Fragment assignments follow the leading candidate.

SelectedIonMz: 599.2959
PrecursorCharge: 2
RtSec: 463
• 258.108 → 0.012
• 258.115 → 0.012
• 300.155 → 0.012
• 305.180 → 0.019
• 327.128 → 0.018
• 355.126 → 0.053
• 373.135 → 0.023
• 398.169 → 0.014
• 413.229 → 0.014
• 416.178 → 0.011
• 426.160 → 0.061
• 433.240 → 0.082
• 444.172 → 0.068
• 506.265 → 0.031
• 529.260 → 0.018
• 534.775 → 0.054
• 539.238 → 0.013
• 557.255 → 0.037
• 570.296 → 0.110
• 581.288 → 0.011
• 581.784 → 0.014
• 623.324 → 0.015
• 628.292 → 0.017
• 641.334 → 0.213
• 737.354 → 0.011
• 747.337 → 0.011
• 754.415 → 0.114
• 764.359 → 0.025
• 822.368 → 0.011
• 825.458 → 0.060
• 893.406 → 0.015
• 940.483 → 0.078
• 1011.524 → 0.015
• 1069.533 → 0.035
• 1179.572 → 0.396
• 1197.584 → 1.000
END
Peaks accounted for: 305.180 y3 +TGK | 433.240 y5 +GA | 570.296 y6 +H | 641.334 y7 +A | 754.415 y8 +I | 825.458 y9 +A | 413.229 y9++ | 940.483 y10 +D | 1011.524 y11 +A | 506.265 y11++ | 534.775 y12++ +G | 258.108 b3 +EGA | 373.135 b4 +D | 444.172 b5 +A | 557.255 b6 +I | 628.292 b7 +A | 822.368 b9 +HG | 893.406 b10 +A | 623.324 y7-H2O | 355.126 b4-H2O | 426.160 b5-H2O | 539.238 b6-H2O | 747.337 b8-H2O | 416.178 a5 | 529.260 a6 | 1197.584 p | 300.155 int. DAI
Match: EGADAIAHGATGK
Probability correct: 99%
PTMs: none
Elemental formula: C49H80N16O19
Calculated monoisotopic mass: 1196.5786 Da
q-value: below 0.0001
Protein match: Argininosuccinate synthase (argG, B2UP27)
Residues: 106-118
Neutral mass: 1196.577 Da

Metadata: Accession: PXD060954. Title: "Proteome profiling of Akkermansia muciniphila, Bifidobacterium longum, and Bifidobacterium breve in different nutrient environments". Sample: Akkermansia muciniphila ATCC BAA-835. The proteins had been digested by trypsin. Instrument used: timsTOF Pro.